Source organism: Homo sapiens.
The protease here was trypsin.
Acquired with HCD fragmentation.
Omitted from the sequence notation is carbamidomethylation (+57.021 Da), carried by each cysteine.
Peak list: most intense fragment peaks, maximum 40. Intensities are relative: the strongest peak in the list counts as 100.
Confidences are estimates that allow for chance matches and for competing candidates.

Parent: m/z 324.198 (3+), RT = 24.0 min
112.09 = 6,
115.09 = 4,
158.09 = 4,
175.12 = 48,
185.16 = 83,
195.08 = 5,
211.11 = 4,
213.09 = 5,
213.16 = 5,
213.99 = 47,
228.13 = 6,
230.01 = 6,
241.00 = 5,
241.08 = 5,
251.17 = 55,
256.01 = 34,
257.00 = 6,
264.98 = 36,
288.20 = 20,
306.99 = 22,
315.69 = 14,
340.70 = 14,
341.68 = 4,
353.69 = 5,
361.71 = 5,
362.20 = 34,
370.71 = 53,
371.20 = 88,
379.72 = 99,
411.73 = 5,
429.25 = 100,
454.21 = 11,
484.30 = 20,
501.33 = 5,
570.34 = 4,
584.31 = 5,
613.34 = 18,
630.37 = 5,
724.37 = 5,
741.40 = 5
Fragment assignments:
y7++: 429.25
y6++: 379.72
y6-NH3++: 371.20
a2+: 185.16
y4++: 251.17
y6-H2O++: 370.71
y1+: 175.12
y4-NH3+: 484.30
y2+: 288.20
y5-NH3+: 613.34
y5++: 315.69
internal-VQ: 228.13
imm(R-NH3): 112.09
b2+: 213.16
y4+: 501.33
y5+: 630.37
y6-NH3+: 741.40
y1-NH3+: 158.09
Assignment: LVQEGRLR (high, 99%)
Elemental formula: C41H75N15O12
Intensity explained: 70%
Cleavages seen: 6 of 7
Species: Homo sapiens
Observed mass: 969.572 Da
Residues whose order the peaks leave open: G5-R6